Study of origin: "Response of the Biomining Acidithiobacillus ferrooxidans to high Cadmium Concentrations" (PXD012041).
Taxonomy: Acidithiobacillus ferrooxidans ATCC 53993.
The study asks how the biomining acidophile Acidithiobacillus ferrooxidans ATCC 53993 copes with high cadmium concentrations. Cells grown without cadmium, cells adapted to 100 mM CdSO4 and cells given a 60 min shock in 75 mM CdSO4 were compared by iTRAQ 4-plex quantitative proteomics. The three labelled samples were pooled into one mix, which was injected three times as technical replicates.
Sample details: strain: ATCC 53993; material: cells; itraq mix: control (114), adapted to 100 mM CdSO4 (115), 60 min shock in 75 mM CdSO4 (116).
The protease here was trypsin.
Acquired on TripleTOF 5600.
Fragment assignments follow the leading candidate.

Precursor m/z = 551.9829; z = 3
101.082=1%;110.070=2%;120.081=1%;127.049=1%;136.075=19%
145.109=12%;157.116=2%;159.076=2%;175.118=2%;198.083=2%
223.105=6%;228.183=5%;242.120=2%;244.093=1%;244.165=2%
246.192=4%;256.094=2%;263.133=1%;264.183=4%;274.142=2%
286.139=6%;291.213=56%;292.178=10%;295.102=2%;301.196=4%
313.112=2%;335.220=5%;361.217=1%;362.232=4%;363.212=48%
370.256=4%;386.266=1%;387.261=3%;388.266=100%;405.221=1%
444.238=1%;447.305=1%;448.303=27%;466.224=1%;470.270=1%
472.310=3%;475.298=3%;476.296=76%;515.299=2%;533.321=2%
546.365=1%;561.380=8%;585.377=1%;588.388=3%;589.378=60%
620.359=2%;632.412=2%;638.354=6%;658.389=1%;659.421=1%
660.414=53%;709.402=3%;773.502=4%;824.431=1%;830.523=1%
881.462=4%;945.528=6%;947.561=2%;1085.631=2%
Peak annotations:
388.266 → y2
476.296 → b3
589.378 → b4
291.213 → y1
660.414 → b5
363.212 → b2
448.303 → a3
136.075 → imm Y
145.109 → intact tag
292.178 → b1
638.354 → y4
286.139 → internal LGD
335.220 → a2
264.183 → a1
773.502 → b6
881.462 → y7
370.256 → y2-H2O
709.402 → y5
159.076 → internal AS
533.321 → y3-H2O
620.359 → y4-H2O
1085.631 → b10-H2O
244.093 → internal GDA
824.431 → y6
120.081 → imm F
830.523 → b7
Rank 1: (+144.10)-FAILALGDASYPK(+144.10)
Confidence: very strong, 99%
Chemical formula: C73[13C]6H124N16[15N]2O20
Error: -6.8 ppm
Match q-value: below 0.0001
Protein's organism: Acidithiobacillus ferrooxidans
Stretches of unproven order: S10-Y11